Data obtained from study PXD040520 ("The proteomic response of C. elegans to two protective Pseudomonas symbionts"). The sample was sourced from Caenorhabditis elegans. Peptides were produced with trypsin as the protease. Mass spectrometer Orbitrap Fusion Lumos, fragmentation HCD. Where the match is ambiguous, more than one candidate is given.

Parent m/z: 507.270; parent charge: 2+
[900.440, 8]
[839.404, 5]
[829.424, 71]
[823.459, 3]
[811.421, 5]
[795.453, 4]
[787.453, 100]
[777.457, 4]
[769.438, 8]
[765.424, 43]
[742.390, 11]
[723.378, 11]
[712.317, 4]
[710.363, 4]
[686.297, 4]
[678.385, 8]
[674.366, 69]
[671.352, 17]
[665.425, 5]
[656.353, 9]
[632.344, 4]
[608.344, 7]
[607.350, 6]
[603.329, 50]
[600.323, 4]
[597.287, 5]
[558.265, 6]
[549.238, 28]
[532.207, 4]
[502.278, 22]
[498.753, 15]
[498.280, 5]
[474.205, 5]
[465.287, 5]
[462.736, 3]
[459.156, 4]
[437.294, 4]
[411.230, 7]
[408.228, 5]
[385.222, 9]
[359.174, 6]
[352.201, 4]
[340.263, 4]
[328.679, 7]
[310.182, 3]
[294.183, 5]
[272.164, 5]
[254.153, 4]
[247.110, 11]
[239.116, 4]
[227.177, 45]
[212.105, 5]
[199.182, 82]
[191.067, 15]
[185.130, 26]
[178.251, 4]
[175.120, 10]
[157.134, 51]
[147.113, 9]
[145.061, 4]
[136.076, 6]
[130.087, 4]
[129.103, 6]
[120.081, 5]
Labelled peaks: y1-H2O at 129.103; y1-NH3 at 130.087; imm. Y at 136.076; y1 at 147.113; a2 at 157.134; b2 at 185.130; b3-H2O at 254.153; b3 at 272.164; y2 at 310.182; y3 at 411.230; precursor-H2O 2+ at 498.280; y4 at 558.265; b6 at 603.329; y5-CH4SO at 607.350; y5 at 671.352; y6 at 742.390; y7-CH4SO at 765.424; y7-H2O at 811.421; y7 at 829.424
Possible identities:
* ALSALM(ox)TYK (confidence 99%)
Modified residues: oxidation on M6
Chemical formula: C45H76N10O14S
Share of listed intensity explained: 37%
Protein match: Glutamate dehydrogenase (gdh-1, Q23621)
Protein's organism: Caenorhabditis elegans
Observed mass: 1012.525 Da
Order not fixed by the main ion series: A1-L2
Probably mixed in: LIIATGGNVR, charge 2, m/z 507.31; its peaks: y1 at 175.120; b2 at 227.177; b3 at 340.263; y5 at 502.278; y7 at 674.366; y8 at 787.453